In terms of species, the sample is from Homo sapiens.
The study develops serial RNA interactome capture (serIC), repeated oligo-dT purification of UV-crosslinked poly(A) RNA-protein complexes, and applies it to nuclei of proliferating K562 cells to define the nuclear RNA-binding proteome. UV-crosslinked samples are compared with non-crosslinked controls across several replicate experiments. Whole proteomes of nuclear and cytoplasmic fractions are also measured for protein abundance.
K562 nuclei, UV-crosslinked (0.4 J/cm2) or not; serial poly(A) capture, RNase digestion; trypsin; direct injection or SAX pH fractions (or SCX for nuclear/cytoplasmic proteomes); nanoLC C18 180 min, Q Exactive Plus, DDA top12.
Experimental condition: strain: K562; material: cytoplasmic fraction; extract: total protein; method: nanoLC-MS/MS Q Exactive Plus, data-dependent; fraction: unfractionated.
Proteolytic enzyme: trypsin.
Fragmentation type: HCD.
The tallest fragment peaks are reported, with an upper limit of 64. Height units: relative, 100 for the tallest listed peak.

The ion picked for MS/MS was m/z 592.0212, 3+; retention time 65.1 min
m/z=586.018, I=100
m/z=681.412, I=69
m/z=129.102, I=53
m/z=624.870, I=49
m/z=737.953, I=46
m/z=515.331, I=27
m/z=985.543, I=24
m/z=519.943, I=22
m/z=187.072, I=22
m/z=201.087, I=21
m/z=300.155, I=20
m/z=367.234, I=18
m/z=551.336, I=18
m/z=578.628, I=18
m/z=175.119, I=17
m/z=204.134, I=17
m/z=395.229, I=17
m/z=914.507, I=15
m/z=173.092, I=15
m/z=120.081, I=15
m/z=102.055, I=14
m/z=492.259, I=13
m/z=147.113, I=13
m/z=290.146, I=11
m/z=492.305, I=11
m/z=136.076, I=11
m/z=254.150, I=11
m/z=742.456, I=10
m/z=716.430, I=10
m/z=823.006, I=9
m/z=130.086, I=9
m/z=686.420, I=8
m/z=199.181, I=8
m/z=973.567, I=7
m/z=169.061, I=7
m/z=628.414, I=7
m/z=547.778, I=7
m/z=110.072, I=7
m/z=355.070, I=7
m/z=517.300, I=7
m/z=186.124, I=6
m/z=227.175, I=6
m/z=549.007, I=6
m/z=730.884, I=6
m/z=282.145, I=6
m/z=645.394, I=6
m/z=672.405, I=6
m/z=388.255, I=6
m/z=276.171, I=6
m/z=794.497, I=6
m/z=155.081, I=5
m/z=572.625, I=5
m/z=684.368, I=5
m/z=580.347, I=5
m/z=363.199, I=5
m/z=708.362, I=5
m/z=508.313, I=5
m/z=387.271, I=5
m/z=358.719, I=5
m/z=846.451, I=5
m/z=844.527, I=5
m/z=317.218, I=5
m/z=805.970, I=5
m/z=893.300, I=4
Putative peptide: EGIILFKEKAKEALGK [99%]
Error: +1.0 ppm
Intensity explained: 68%
Bonds covered: 15 of 15
Source protein: Lupus La protein (SSB, P05455)
Location: 270-285
Observed mass: 1773.042 Da
Order taken from the database: none
Identified fragments: [(102.055, "a1"), (120.081, "immonium F"), (129.102, "y1-H2O"), (130.086, "y1-NH3"), (147.113, "y1"), (169.061, "b2-H2O"), (173.092, "internal EA-CO"), (186.124, "y2-H2O"), (187.072, "b2"), (199.181, "internal II-CO"), (201.087, "internal EA"), (204.134, "y2"), (227.175, "internal II"), (276.171, "internal FK"), (282.145, "b3-H2O"), (300.155, "b3"), (317.218, "y3"), (358.719, "y7 2+"), (388.255, "y4"), (395.229, "b4-H2O"), (492.305, "y13 3+"), (508.313, "b5-H2O"), (517.300, "y5"), (549.007, "y15 3+"), (551.336, "y10 2+"), (586.018, "precursor-H2O 3+"), (624.870, "y11 2+"), (645.394, "y6"), (672.405, "y12-H2O 2+"), (681.412, "y12 2+"), (716.430, "y7"), (737.953, "y13 2+"), (794.497, "y14 2+"), (823.006, "y15 2+"), (844.527, "y8"), (973.567, "y9")]